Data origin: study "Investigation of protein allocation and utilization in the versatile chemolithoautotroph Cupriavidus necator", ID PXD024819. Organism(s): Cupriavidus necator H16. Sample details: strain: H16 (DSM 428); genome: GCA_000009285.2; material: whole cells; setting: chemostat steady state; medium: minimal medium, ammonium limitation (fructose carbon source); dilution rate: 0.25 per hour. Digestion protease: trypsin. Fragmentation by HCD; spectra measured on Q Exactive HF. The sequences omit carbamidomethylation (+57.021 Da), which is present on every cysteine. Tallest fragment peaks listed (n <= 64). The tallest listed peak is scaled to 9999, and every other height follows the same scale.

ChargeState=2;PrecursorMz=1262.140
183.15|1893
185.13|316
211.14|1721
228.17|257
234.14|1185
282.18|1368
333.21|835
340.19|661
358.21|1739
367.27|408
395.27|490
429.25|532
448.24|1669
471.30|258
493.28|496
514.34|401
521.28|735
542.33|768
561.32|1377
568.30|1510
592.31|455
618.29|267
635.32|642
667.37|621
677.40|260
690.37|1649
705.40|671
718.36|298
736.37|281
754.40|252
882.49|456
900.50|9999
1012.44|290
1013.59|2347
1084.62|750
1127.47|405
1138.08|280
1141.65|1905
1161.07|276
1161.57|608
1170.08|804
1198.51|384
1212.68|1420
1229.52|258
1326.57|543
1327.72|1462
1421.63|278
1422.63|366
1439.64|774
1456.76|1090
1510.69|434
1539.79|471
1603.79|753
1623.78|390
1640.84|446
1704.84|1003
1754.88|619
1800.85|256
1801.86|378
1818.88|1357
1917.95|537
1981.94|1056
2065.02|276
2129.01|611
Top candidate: IAPIFYNTM[+15.9949]EDAGALPIELDVSK
How sure: near certain
PTMs: oxidation on M9
Calculated mass: 2522.2614 Da
Intensity explained: 93%
Cleavages seen: 19 of 22
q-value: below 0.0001
Source protein: Aconitate hydratase B (acnB, Q0K3Q9)
Ions assigned: 234.14 is y2; 333.21 is y3; 448.24 is y4; 561.32 is y5; 690.37 is y6; 900.50 is y8; 1013.59 is y9; 1084.62 is y10; 1141.65 is y11; 1212.68 is y12; 1327.72 is y13; 1456.76 is y14; 1603.79 is y15; 1704.84 is y16; 1818.88 is y17; 1981.94 is y18; 2129.01 is y19; 1170.08 is y21++; 185.13 is b2; 282.18 is b3; 395.27 is b4; 542.33 is b5; 705.40 is b6; 1439.64 is b13; 1510.69 is b14; 1623.78 is b15; 882.49 is y8-H2O; 1539.79 is y15-CH4SO; 1640.84 is y16-CH4SO; 1754.88 is y17-CH4SO; 1800.85 is y17-H2O; 1801.86 is y17-NH3; 1917.95 is y18-CH4SO; 2065.02 is y19-CH4SO; 1138.08 is y21-CH4SO++; 1161.07 is y21-H2O++; 1161.57 is y21-NH3++; 1421.63 is b13-H2O; 1422.63 is b13-NH3; 367.27 is a4; 514.34 is a5; 677.40 is a6; 183.15 is internal PI-CO; 211.14 is internal PI; 340.19 is internal PIE; 358.21 is internal PIF; 429.25 is internal APIF; 521.28 is internal PIFY; 568.30 is internal PIELD; 635.32 is internal PIFYN; 667.37 is internal PIELDV; 736.37 is internal PIFYNT